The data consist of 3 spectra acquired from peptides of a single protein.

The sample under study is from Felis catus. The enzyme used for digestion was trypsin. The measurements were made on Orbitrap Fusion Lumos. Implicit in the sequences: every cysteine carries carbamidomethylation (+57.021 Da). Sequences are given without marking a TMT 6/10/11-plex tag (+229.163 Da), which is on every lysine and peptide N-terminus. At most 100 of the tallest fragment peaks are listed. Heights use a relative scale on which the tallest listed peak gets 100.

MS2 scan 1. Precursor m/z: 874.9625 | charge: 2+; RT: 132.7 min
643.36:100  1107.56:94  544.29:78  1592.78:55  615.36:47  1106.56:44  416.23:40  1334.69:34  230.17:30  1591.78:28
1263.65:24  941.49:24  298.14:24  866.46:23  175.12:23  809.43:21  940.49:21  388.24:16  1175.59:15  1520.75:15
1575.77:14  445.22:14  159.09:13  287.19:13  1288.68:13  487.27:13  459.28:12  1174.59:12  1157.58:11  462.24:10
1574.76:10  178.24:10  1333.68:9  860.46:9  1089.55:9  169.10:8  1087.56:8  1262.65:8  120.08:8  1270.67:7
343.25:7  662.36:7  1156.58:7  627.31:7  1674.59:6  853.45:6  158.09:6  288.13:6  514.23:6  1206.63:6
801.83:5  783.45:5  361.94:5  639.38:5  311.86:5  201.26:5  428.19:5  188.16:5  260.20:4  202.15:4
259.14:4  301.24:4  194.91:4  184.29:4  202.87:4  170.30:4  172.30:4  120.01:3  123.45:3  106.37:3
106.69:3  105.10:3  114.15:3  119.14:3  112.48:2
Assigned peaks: 175.12 is y1 +R; 462.24 is y3 +WT; 662.36 is y5 +SI; 809.43 is y6 +F; 1106.56 is y9 +PAE; 1262.65 is y11 +GV; 1333.68 is y12 +A; 287.19 is b1 +G; 416.23 is b2 +E; 487.27 is b3 +A; 544.29 is b4 +G; 643.36 is b5 +V; 940.49 is b8 +PAE; 1087.56 is b9 +F; 1174.59 is b10 +S; 158.09 is y1-NH3; 259.14 is y2-NH3; 445.22 is y3-NH3; 1156.58 is b10-H2O; 388.24 is a2; 459.28 is a3; 615.36 is a5; 169.10 is int(PA); 288.13 is int(WT); 298.14 is int(PAE); 120.08 is imm. F; 159.09 is imm. W; 230.17 is whole tag; 941.49 is b8+i; 1175.59 is b10+i
Call: GEAGVPAEFSIWTR - very strong, 99%

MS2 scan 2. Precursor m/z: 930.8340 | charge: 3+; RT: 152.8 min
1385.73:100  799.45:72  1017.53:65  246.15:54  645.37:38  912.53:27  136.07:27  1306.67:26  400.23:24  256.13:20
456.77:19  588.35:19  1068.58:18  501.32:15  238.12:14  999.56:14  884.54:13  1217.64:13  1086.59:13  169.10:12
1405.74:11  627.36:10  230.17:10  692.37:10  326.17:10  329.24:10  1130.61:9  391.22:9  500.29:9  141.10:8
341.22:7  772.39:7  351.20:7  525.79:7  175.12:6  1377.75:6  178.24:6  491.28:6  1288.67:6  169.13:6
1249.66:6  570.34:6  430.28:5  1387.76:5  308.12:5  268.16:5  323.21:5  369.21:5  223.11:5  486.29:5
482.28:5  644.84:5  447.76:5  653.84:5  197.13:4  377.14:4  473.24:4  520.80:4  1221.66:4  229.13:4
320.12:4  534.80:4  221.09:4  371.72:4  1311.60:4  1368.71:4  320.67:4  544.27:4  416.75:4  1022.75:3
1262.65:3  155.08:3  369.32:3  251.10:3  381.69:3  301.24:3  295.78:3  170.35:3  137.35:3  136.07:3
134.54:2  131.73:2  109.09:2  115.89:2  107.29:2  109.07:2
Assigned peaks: 175.12 is y1 +R; 246.15 is y2 +A; 692.37 is y6; 1017.53 is y9 +PVE; 1130.61 is y10 +L; 1217.64 is y11 +S; 1385.73 is y13 +PA; 329.24 is b1 +V; 430.28 is b2 +T; 501.32 is b3 +A; 588.35 is b4 +S; 645.37 is b5 +G; 799.45 is b7 +PG; 912.53 is b8 +L; 999.56 is b9 +S; 1086.59 is b10 +S; 1249.66 is b11 +Y; 1306.67 is b12 +G; 1405.74 is b13 +V; 229.13 is y2-NH3; 1368.71 is y13-NH3; 570.34 is b4-H2O; 627.36 is b5-H2O; 1068.58 is b10-H2O; 301.24 is a1; 884.54 is a8; 1221.66 is a11; 1377.75 is a13; 141.10 is int(PA-CO); 155.08 is int(GP); 169.10 is int(PA); 169.13 is int(VP-CO); 197.13 is int(VP); 221.09 is int(YG); 223.11 is int(SY-CO); 238.12 is int(PAS-H2O); 251.10 is int(SY); 256.13 is int(PAS); 268.16 is int(PGL); 308.12 is int(SYG); 326.17 is int(PVE); 369.21 is int(PASL); 473.24 is int(PVEF); 544.27 is int(PVEFA); 136.07 is imm. Y; 230.17 is whole tag
Call: VTASGPGLSSYGVPASLPVEFAIDAR - very strong, 99%

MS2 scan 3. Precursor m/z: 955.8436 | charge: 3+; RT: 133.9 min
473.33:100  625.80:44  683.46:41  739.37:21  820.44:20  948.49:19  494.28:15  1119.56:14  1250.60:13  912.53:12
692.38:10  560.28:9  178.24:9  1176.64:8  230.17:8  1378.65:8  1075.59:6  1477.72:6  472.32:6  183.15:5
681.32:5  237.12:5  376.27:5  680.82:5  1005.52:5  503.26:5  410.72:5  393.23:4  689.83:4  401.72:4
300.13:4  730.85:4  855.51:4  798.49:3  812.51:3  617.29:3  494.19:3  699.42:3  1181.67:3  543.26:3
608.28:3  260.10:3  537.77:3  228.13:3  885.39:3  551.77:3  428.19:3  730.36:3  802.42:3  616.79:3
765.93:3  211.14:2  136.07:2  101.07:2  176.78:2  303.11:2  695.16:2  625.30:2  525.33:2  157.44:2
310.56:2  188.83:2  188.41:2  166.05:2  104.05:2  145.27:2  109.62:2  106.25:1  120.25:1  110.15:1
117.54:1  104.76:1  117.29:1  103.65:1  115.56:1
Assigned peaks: 376.27 is y1 +K; 473.33 is y2 +P; 683.46 is y4 +PI; 798.49 is y5 +D; 855.51 is y6 +G; 912.53 is y7 +G; 1075.59 is y8 +Y; 1176.64 is y9 +T; 393.23 is b1 +Y; 494.28 is b2 +T; 692.38 is b4 +PT; 820.44 is b5 +Q; 948.49 is b6 +Q; 1005.52 is b7 +G; 1119.56 is b8 +N; 1250.60 is b9 +M; 1378.65 is b10 +Q; 1477.72 is b11 +V; 802.42 is b5-H2O; 183.15 is int(PI-CO); 211.14 is int(PI); 228.13 is int(QV); 260.10 is int(MQ); 300.13 is int(QGN); 303.11 is int(GNM); 428.19 is int(QQGN); 101.07 is imm. Q; 104.05 is imm. M; 136.07 is imm. Y; 230.17 is whole tag
Call: YTPTQQGNMQVLVTYGGDPIPK - very strong, 99%

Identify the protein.
Calponin-homology (CH) domain-containing protein (FLNB, A0ABI7YC43).